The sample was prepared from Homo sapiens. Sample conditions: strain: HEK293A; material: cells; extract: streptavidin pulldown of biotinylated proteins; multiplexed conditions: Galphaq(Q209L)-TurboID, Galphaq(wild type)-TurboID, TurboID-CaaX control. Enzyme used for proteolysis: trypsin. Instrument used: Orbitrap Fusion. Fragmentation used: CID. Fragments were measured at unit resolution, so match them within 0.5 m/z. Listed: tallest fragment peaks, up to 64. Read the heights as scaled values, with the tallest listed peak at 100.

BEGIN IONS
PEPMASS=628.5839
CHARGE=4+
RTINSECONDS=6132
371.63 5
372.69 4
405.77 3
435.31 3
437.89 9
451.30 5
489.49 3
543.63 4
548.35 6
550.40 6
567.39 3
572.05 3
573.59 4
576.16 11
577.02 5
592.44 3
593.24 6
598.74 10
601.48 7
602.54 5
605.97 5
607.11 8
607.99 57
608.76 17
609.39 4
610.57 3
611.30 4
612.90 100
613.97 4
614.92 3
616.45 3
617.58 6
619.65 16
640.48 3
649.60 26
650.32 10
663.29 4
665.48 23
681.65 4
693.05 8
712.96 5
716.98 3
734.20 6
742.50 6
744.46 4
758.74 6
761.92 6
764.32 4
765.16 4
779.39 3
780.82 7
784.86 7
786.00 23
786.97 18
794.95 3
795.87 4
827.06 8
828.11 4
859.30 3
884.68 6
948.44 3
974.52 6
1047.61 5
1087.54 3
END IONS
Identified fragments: 435.31: y3; 744.46: y6; 974.52: y8; 1087.54: y9; 649.60: y11++; 607.99: b6++
Putative peptide: [TMTpro]-AGSM[Oxidation]K[TMTpro]DPLLDDHGDFIR
Certainty: 99%
Alternative assignments: none
Formula: C97[13C]14H177N25[15N]4O34S | Precursor error: -0.8 ppm | Backbone bonds with an ion: 5 of 16 | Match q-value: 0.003 | Organism: Homo sapiens | Measured neutral mass: 2510.306 Da | Stretches of unproven order: A1-D6, P7-L8, H12-D14, F15-R17